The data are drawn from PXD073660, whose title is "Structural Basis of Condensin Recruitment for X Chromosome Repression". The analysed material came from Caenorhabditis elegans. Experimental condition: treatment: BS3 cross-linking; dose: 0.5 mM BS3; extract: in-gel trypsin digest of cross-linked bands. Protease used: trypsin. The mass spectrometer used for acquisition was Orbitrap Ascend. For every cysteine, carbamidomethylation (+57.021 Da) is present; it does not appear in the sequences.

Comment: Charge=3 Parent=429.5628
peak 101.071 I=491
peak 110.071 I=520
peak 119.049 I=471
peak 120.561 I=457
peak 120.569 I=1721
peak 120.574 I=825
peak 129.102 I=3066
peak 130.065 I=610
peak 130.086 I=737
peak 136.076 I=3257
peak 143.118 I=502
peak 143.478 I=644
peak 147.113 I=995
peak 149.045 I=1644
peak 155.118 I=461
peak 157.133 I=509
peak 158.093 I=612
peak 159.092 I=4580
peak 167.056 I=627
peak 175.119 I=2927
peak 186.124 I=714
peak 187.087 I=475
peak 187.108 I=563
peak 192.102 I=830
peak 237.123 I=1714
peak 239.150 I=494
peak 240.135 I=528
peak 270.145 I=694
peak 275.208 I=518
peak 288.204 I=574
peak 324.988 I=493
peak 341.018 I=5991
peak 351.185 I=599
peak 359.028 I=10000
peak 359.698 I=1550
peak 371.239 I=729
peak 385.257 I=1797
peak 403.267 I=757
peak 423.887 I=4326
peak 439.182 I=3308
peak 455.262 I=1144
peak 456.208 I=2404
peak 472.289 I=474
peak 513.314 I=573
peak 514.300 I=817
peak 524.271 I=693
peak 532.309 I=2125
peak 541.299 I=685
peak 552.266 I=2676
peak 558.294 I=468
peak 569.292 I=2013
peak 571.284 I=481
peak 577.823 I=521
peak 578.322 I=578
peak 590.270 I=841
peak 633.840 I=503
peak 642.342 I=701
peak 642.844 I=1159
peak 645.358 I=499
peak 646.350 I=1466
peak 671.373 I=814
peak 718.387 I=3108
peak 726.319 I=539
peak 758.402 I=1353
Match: [Delta:H(2)C(2)]-KDEGIWEQKK 0.90
Calculated mass: 1285.6667 Da
Error: -0.1 ppm
Matched intensity: 42%
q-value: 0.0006
Protein match: Mitotic chromosome and X-chromosome-associated protein mix-1 (mix-1, Q09591)
Precursor neutral mass: 1285.667 Da
Peak labels:
  101.07 imm Q
  129.10 y1-H2O
  130.09 y1-NH3
  147.11 y1
  155.12 b1
  159.09 imm W
  270.15 b2
  275.21 y2
  351.19 y5-NH3++
  359.70 y5++
  385.26 y3-H2O
  403.27 y3
  423.89 parent-NH3+++
  439.18 b4-NH3
  456.21 b4
  514.30 y4-H2O
  532.31 y4
  541.30 a5
  552.27 b5-NH3
  569.29 b5
  718.39 y5